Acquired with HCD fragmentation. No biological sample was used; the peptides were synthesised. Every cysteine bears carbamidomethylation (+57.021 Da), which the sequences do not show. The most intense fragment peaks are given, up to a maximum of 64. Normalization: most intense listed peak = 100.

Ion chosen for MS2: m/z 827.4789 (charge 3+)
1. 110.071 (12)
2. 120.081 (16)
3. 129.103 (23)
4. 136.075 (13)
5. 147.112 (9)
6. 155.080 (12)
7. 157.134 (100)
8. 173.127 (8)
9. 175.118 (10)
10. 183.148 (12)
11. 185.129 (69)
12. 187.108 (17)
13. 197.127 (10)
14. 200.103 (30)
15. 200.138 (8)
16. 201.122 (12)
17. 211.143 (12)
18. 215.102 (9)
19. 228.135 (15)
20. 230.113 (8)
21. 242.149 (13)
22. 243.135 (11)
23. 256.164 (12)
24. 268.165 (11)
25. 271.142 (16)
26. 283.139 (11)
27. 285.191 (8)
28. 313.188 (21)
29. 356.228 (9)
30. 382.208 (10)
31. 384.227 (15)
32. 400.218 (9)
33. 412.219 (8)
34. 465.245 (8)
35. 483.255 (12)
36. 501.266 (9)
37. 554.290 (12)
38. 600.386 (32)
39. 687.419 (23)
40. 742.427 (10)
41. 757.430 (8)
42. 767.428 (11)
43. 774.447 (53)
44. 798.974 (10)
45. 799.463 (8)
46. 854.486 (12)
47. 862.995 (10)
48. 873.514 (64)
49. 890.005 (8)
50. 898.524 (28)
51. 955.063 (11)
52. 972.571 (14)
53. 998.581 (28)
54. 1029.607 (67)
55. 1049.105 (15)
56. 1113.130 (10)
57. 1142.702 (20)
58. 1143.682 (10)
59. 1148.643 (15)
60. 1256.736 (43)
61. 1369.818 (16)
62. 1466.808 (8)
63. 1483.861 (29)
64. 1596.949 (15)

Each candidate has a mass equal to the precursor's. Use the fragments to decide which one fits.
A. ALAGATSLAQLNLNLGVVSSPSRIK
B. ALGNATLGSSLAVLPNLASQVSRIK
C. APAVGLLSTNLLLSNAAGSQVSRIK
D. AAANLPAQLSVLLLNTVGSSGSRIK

A

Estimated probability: 0.99
Annotated peaks:
- 157.134: a2
- 185.129: b2
- 1029.607: y10
- 873.514: y8
- 774.447: y7
- 1256.736: y12
- 600.386: y5
- 200.103: AQ internal
- 1483.861: y14
- 998.581: y19(2+)
- 898.524: y17(2+)
- 687.419: y6
- 129.103: y1-H2O
- 313.188: b4
- 1142.702: y11
- 187.108: VS internal
- 1369.818: y13
- 384.227: b5
- 1596.949: y15
- 228.135: LN internal
- 1049.105: y20(2+)
- 1148.643: y23(2+)
- 972.571: y9
- 242.149: QL internal
- 554.290: b7-H2O
- 854.486: y16-NH3(2+)
- 256.164: b3
- 201.122: SL internal
- 955.063: y18(2+)
- 862.995: y16(2+)
- 798.974: y15(2+)
- 1113.130: y22(2+)
- 742.427: y14(2+)
- 400.218: SLAQ internal
- 356.228: a5
- 147.112: y1
- 757.430: y7-NH3
- 285.191: a4
- 200.138: y3-NH3(2+)
- 173.127: SL-CO internal
- 1466.808: y14-NH3
- 890.005: y17-NH3(2+)
- 230.113: GAT internal